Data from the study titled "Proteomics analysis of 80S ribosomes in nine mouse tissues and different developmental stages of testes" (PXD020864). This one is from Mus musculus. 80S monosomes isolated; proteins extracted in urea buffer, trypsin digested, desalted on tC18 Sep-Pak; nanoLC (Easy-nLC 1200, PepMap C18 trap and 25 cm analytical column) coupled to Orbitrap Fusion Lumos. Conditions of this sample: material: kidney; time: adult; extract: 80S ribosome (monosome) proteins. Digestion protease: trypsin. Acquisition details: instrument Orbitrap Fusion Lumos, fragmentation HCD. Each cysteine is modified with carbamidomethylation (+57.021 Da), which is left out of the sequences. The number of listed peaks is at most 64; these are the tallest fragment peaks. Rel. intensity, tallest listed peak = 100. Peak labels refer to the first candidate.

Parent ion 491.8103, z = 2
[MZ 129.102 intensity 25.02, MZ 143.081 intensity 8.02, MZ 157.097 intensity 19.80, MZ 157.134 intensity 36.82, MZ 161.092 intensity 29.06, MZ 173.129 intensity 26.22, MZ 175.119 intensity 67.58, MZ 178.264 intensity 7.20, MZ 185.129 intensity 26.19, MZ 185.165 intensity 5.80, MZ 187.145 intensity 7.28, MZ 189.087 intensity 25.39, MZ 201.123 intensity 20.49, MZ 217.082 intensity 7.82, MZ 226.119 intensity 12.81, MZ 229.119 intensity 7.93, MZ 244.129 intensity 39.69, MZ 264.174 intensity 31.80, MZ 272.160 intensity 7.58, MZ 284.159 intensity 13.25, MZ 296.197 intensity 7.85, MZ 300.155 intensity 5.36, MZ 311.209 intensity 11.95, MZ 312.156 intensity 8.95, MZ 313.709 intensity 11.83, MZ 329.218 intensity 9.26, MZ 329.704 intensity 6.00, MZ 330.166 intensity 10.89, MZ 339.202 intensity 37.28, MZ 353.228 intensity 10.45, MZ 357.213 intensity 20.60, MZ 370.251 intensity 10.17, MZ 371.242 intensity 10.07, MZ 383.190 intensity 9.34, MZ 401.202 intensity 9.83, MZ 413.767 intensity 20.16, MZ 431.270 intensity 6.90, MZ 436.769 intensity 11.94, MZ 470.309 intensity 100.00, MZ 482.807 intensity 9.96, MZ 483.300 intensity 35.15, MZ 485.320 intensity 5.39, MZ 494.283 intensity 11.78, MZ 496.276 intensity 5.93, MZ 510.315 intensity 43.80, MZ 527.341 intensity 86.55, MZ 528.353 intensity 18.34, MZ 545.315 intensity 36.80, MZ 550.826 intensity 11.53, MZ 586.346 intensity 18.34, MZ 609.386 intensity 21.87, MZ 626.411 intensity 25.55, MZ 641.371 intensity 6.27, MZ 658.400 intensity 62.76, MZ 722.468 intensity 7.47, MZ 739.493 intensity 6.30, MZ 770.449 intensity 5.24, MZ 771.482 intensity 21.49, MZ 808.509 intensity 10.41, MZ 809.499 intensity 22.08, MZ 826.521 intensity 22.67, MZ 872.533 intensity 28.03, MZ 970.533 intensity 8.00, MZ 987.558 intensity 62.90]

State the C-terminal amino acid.
Arginine (R).

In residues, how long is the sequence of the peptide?
The peptide has 8 residues.

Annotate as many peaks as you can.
[(527.34, "y4+"), (175.12, "y1+"), (510.32, "y4-NH3+"), (244.13, "b2+"), (339.20, "b3-H2O+"), (483.30, "prec-NH3++"), (264.17, "y4++"), (173.13, "int(SI-CO)"), (626.41, "y5+"), (129.10, "a1+"), (826.52, "y7+"), (809.50, "y7-NH3+"), (609.39, "y5-NH3+"), (357.21, "b3+"), (201.12, "int(SI)"), (413.77, "y7++"), (157.10, "b1+"), (226.12, "b2-H2O+"), (313.71, "y5++"), (353.23, "int(PVR)"), (808.51, "b7+"), (370.25, "y6++"), (482.81, "prec-H2O++"), (329.22, "a3+"), (296.20, "int(VPV)"), (722.47, "y6-NH3+"), (739.49, "y6+")]

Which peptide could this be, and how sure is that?
[+43.0058]-LSIVPVRR (0.85)

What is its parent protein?
Small ribosomal subunit protein uS5 (Rps2, P25444), residues 160 to 167; number of other genes with the same peptide: 1.

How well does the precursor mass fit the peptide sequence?
From the calculated m/z, 491.8115, an error of -2.3 ppm follows.